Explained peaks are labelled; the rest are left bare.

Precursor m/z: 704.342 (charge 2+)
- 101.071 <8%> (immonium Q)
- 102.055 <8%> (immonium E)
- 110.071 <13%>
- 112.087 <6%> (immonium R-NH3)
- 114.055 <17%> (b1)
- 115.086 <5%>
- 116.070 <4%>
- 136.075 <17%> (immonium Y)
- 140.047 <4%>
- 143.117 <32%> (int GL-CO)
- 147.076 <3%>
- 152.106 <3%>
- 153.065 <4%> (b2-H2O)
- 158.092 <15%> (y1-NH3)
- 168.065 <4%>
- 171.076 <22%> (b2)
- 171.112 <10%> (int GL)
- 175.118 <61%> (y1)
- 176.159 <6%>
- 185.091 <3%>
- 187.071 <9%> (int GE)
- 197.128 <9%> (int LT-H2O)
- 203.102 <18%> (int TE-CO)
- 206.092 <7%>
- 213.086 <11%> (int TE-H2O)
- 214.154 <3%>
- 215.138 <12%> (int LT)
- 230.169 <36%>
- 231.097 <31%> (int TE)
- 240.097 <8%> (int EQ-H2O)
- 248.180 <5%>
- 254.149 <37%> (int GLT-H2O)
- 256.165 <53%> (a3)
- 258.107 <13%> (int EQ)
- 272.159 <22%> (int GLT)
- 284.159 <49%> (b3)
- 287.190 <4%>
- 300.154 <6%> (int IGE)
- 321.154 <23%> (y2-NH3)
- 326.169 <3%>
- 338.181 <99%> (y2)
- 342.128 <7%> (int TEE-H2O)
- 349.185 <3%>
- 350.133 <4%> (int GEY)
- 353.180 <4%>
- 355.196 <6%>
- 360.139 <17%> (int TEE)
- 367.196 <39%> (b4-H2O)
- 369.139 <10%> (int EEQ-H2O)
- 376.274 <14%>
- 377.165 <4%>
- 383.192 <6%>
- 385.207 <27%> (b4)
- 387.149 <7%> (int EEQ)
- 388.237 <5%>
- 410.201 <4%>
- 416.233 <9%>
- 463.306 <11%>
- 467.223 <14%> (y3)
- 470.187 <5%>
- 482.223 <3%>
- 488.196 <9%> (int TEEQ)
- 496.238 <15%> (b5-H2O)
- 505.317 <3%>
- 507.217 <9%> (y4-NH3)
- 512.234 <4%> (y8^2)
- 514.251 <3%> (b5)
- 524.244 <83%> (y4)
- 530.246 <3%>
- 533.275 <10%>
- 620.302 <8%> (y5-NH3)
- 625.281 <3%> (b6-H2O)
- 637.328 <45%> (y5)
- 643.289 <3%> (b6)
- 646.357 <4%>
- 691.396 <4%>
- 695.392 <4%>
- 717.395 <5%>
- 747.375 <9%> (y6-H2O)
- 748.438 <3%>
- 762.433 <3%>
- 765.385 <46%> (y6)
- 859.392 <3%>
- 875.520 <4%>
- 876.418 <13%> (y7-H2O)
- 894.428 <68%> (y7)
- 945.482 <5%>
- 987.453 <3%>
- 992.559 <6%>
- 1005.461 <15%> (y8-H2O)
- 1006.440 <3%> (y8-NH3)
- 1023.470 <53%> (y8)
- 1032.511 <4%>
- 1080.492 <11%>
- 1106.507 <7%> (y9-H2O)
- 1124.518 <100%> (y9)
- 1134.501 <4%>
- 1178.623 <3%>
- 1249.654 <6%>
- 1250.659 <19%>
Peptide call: (ac)-AGLTEEQIGEYR (confidence 99%)
Modified residues: acetylation on the N-terminus; Chemical formula: C60H94N16O23; Monoisotopic mass: 1406.6678 Da; Cleavages seen: 11 of 11; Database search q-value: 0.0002; Species: Nematostella vectensis; Order not fixed by the main ion series: none

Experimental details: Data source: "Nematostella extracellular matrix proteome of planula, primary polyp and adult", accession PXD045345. Species of origin: Nematostella vectensis. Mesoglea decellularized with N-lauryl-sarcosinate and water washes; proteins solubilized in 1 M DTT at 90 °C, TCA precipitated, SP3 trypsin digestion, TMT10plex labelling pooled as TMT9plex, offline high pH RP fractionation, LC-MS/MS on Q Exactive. Recorded for this sample: material: decellularized mesoglea (extracellular matrix). The protease used was trypsin. Instrument used: Q Exactive.